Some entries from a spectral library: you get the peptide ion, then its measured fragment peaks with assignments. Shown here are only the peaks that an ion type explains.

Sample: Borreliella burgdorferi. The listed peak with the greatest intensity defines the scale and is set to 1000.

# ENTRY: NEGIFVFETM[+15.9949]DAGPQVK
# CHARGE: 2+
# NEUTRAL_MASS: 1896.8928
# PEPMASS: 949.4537
|MZ|norm. int.|Ion|
|---:|---:|---:|
|244.093|1000|b2|
|301.115|882|b3|
|1174.574|686|y11-CH4SO|
|1238.575|678|y11|
|129.102|457|y1-H2O|
|1420.712|446|y13-CH4SO|
|528.316|396|y5|
|1273.644|365|y12-CH4SO|
|599.353|363|y6|
|1484.708|317|y13|
|1337.642|278|y12|
|414.200|243|b4|
|120.081|237|Imm-F|
|226.119|237|internal AGP|
|471.293|230|y4|
|1091.511|220|y10|
|898.466|215|y9-CH4SO|
|714.380|205|y7|
|962.467|183|y9|
|1027.508|174|y10-CH4SO|
|386.204|173|a4|
|147.113|151|y1|
|216.098|121|a2|
|1073.506|113|y10-H2O|
|318.182|112|internal GIF|
|300.156|108|internal EGI|
|797.417|105|y8-CH4SO|
|226.083|99|b2-H2O|
$$$$
P(correct): 0.99

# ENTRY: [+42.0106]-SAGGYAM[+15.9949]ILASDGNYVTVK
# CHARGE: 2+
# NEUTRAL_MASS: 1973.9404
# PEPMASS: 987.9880
|MZ|norm. int.|Ion|
|---:|---:|---:|
|1053.523|1000|y10|
|136.076|677|Imm-Y|
|347.230|582|y3|
|147.113|424|y1|
|1166.606|338|y11|
|246.182|284|y2|
|982.485|254|y9|
|780.426|207|y7|
|1433.766|200|y14-CH4SO|
|129.102|193|y1-H2O|
|446.298|179|y4|
|1279.690|168|y12|
|130.086|149|y1-NH3|
|609.362|95|y5|
|895.454|73|y8|
$$$$
P(correct): 0.90